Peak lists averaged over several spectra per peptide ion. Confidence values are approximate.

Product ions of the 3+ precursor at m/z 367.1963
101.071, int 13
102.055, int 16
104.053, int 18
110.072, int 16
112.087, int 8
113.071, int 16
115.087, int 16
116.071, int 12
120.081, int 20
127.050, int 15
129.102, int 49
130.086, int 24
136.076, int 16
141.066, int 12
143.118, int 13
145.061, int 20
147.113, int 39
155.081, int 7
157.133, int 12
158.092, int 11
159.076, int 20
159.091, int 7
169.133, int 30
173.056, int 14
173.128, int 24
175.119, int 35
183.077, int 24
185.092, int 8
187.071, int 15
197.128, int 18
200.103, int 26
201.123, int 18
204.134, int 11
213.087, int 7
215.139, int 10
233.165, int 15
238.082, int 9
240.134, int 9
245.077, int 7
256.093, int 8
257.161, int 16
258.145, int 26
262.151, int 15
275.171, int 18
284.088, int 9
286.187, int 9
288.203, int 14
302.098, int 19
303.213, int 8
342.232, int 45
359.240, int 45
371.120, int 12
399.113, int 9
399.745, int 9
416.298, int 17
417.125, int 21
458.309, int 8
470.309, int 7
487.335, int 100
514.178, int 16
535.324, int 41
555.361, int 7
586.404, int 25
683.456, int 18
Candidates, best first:
1) N[Deamidated]GEDPVAIRK [99%]
Modified residues: deamidation on N1; Matched intensity: 41%; Order taken from the database: N1-G2
Fragment matches:
ion	m/z
Imm-E	102.06
Imm-R-NH3	112.09
y1-H2O	129.10
y1-NH3	130.09
a2	145.06
y1	147.11
b2	173.06
b3-H2O	284.09
y2-NH3	286.19
b3	302.10
y2	303.21
y6^2+	342.23
b4-H2O	399.11
y7^2+	399.75
y3	416.30
b4	417.13
y4-NH3	470.31
y4	487.34
b5	514.18
y5	586.40
y6	683.46

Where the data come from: Sampled organism(s): Escherichia coli. MS2 fragmentation method: HCD.